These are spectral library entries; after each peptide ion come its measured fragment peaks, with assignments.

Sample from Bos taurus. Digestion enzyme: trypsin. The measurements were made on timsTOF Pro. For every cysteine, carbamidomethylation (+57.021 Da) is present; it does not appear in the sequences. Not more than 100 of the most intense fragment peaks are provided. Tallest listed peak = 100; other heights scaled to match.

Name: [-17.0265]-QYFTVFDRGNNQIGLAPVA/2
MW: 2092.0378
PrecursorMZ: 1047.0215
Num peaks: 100
242.152 4 internal QI
243.109 5 internal NQ
256.208 5
265.156 6
286.177 100 y3
339.218 6
355.236 10 internal IGLA
357.214 63 y4
357.227 5
357.241 3
391.241 4
392.241 5
457.209 3
470.291 8 y5
505.207 9 b4-H2O
523.221 4 b4
527.320 34 y6
589.270 4
594.297 4 a5
604.275 25 b5-H2O
604.303 3
606.320 3
622.288 10 b5
623.268 4
624.288 4
635.824 5
640.402 12 y7
640.422 4
648.339 5
659.339 4
663.300 10 b11^2
665.829 3
671.815 4
672.290 3
678.819 4
718.822 4 b12-NH3^2
727.289 3
727.301 6
727.333 14 b12^2
727.829 14 b12^2 M+1
736.101 5
750.327 4
769.459 4
771.375 4
783.865 33 b13^2
784.384 3
794.472 3
804.375 7
807.331 6
812.344 3
812.379 36 b14^2
813.903 4
822.752 4
840.869 5
855.921 3
858.336 4
860.415 4 b15-NH3^2
860.916 6 b15-NH3^2 M+1
868.923 32 b15^2
869.397 3
869.909 19
874.846 4
882.508 4 y9
895.933 12 b16-NH3^2
896.389 4
904.442 33 b16^2
905.929 6
925.514 4
934.514 4
952.973 3 b17^2
953.472 12
966.539 5
967.502 4
980.015 4
989.941 3
989.996 4
991.781 7
993.499 4 b18-H2O^2
998.475 4
1002.992 4
1005.301 4
1019.482 5
1037.982 4
1038.028 4 p-H2O^2
1038.517 4 p-NH3^2
1039.011 14
1040.526 6
1041.227 5
1042.604 4
1044.064 8
1044.794 4
1049.016 4
1049.968 4
1097.831 5
1105.555 4
1273.859 5
1276.657 4
1288.171 3
1455.776 4
1632.920 3
Posterior probability: 99%